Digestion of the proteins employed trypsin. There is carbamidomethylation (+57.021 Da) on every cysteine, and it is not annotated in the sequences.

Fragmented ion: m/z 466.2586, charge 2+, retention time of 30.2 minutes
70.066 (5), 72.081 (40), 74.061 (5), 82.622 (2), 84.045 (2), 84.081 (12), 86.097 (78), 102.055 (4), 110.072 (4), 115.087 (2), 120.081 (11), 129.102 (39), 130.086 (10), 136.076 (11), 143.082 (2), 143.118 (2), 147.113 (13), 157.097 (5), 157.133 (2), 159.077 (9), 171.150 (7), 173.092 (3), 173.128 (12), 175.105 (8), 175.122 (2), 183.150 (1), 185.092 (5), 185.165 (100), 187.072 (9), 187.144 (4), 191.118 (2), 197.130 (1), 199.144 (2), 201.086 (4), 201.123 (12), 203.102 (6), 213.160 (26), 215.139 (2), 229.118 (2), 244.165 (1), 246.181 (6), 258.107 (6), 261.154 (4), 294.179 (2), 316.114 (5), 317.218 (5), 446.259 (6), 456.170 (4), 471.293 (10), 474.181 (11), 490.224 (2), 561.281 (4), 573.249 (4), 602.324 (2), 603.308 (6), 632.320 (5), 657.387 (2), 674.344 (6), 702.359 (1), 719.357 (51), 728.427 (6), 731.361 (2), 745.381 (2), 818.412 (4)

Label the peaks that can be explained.
147.113: y_1
246.181: y_2
317.218: y_3
446.259: y_4
561.281: y_5
632.320: y_6
719.357: y_7
213.160: b_2
129.102: y_1-18
130.086: y_1-17
185.165: a_2
159.077: int(SA)
173.092: int(EA-28)
187.072: int(AD)
201.086: int(EA)
316.114: int(ADE)
72.081: Imm-V
84.045: Imm-E-18
84.081: Imm-K-17
86.097: Imm-L/I
102.055: Imm-E

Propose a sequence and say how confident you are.
LVSADEAVK, 0.99

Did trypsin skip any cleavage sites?
No site was missed.

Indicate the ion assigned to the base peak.
That's a_2 at m/z 185.165, in other words the first 2 residues (LV), charge 1+, minus CO.

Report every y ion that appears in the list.
y1, y2, y3, y4, y5, y6 and y7.